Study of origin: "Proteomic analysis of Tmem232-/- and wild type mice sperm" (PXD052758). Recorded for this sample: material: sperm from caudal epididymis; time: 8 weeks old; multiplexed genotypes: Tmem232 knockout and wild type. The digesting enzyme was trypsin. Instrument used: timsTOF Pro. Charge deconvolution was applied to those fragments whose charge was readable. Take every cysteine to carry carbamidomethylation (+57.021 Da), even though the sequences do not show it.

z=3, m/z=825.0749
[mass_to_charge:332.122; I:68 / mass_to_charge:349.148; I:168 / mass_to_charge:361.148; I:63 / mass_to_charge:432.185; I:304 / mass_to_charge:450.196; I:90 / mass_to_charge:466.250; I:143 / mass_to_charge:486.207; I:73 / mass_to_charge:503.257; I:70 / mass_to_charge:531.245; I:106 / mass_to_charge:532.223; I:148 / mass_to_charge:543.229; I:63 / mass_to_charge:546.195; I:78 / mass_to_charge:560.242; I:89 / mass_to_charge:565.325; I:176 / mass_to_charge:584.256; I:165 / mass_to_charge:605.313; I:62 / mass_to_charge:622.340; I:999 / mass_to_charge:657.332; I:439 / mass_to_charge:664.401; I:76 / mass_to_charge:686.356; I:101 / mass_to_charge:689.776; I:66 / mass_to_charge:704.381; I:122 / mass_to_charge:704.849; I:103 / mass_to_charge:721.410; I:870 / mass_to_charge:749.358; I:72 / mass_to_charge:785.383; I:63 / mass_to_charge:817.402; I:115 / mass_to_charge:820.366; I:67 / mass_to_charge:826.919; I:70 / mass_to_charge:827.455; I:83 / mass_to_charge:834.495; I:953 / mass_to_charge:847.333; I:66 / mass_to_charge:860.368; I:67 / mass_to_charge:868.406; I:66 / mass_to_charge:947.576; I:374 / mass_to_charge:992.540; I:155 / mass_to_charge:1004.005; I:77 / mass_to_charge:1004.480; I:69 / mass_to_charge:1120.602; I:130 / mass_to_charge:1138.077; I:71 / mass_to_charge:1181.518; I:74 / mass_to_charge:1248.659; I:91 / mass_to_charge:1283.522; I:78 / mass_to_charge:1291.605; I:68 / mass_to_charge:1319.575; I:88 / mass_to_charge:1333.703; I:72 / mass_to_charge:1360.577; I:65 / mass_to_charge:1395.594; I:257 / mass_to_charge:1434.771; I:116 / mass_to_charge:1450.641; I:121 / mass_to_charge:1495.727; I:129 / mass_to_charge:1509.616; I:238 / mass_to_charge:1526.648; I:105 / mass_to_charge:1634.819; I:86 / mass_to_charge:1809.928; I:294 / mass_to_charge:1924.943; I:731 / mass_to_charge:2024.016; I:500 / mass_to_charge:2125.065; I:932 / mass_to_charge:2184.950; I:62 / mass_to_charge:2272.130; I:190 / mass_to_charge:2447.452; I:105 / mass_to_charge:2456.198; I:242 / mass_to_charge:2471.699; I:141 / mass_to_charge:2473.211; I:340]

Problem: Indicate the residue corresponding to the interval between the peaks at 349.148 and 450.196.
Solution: Subtraction gives 101.048, which matches the residue mass of threonine (T) (101.048).

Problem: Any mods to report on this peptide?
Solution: No, nothing to report.

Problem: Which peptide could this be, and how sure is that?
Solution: SNFTVDCSKAGNNMLLVGVHGPR - 99%

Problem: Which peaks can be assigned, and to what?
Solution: b3-NH3 at 332.122, b3 at 349.148, b4-H2O at 432.185, b4 at 450.196, y4 at 466.250, y5 at 565.325, b11^2 at 584.256, y6-NH3 at 605.313, y6 at 622.340, y7-NH3 at 704.381, y7 at 721.410, b15^2 at 820.366, y8 at 834.495, y9 at 947.576, y19-NH3^2 at 1004.005, b19^2 at 1004.480, b13 at 1395.594, y14 at 1434.771, b14-NH3 at 1509.616, b14 at 1526.648, y17 at 1809.928, y18 at 1924.943, y19 at 2024.016, y20 at 2125.065, y21 at 2272.130, prec at 2473.211

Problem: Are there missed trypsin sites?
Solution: Missed sites: 1, after K9.